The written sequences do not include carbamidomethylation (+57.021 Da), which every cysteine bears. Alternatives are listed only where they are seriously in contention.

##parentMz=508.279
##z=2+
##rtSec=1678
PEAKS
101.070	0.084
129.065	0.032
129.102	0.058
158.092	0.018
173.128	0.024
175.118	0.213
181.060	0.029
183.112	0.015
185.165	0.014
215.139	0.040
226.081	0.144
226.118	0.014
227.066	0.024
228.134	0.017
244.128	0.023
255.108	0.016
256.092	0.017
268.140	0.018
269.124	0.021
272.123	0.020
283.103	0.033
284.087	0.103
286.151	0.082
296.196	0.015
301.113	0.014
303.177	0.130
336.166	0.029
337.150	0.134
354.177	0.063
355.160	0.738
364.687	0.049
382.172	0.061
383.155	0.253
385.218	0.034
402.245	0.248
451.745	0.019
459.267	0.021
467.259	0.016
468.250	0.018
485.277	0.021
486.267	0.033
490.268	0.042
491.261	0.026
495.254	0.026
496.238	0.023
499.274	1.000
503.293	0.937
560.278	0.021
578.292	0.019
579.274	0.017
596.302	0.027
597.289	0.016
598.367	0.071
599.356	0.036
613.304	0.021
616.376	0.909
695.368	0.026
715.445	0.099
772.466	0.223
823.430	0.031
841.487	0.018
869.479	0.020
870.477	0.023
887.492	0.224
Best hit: QN(+0.98)GVLTVQR
Reliability: 0.99
Cleavages seen: 8 of 8
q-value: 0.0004
Species: Flavobacterium johnsoniae
Observed mass: 1014.543 Da
Order taken from the database: none
Fragment ions: y_1 at 175.12, y_2 at 303.18, y_3 at 402.25, y_4 at 503.29, y_5 at 616.38, y_6 at 715.45, y_7 at 772.47, y_8 at 887.49, b_3 at 301.11, y_1-NH3 at 158.09, y_2-NH3 at 286.15, y_3-NH3 at 385.22, y_4-H2O at 485.28, y_4-NH3 at 486.27, y_5-H2O at 598.37, y_8-H2O at 869.48, b_2-H2O at 226.08, b_2-NH3 at 227.07, b_3-H2O at 283.10, b_3-NH3 at 284.09, b_4-H2O at 382.17, b_4-NH3 at 383.16, b_5-H2O at 495.25, b_5-NH3 at 496.24, b_6-H2O at 596.30, b_6-NH3 at 597.29, b_7-H2O at 695.37, b_8-H2O at 823.43, a_1 at 101.07, parent-H2O²⁺ at 499.27, int. LT at 215.14, int. VQ at 228.13, int. N(+0.98)GV at 272.12

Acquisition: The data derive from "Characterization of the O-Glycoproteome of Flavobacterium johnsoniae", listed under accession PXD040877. In terms of species, the sample is from Flavobacterium johnsoniae UW101. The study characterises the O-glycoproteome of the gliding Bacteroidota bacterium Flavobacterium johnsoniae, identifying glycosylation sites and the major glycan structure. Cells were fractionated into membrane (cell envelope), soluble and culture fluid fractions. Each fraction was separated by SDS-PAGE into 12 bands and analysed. Sample details: strain: UW101; extract: SDS-PAGE gel bands, trypsin digest. Cleavage enzyme: trypsin. The data come from Orbitrap Fusion Lumos.